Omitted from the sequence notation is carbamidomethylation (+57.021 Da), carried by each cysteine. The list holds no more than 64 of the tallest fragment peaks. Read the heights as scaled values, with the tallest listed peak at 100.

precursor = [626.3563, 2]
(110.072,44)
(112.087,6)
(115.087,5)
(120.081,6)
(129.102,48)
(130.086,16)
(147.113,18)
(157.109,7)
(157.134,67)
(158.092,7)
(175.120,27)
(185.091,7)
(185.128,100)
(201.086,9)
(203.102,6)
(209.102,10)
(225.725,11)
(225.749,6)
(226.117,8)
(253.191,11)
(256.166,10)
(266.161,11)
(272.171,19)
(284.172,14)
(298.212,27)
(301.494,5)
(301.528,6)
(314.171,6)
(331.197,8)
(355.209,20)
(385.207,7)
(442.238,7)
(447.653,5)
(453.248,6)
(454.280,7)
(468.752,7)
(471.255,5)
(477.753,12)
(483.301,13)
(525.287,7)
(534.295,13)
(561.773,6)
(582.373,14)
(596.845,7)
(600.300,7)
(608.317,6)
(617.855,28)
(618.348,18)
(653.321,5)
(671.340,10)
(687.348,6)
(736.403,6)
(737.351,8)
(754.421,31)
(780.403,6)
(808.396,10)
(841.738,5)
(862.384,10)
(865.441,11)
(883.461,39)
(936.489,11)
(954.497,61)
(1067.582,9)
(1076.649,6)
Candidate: LAIAEGDVKAHK
P(correct): 0.99
Modifications: none
Formula: C55H94N16O17
Theoretical neutral mass: 1250.6983 Da
Precursor mass error: -0.2 ppm
Explained intensity: 67%
Observed mass: 1250.698 Da
Marked peaks: 110.072 -> immonium H, 129.102 -> y1-H2O, 130.086 -> y1-NH3, 147.113 -> y1, 157.134 -> a2, 185.128 -> b2, 201.086 -> internal AE, 209.102 -> internal AH, 256.166 -> internal AIA, 266.161 -> y2-H2O, 284.172 -> y2, 298.212 -> b3, 314.171 -> internal IAE, 355.209 -> y3, 385.207 -> internal AIAE, 442.238 -> y8^2, 468.752 -> y9-H2O^2, 477.753 -> y9^2, 483.301 -> y4, 525.287 -> y10-H2O^2, 534.295 -> y10^2, 582.373 -> y5, 736.403 -> y7-H2O, 754.421 -> y7, 883.461 -> y8, 936.489 -> y9-H2O, 954.497 -> y9, 1067.582 -> y10

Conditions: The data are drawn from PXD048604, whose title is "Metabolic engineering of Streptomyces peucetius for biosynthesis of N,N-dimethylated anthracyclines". Organism of origin: Streptomyces peucetius subsp. caesius. Protein cleavage by trypsin. How were the spectra acquired? On Q Exactive HF, using HCD.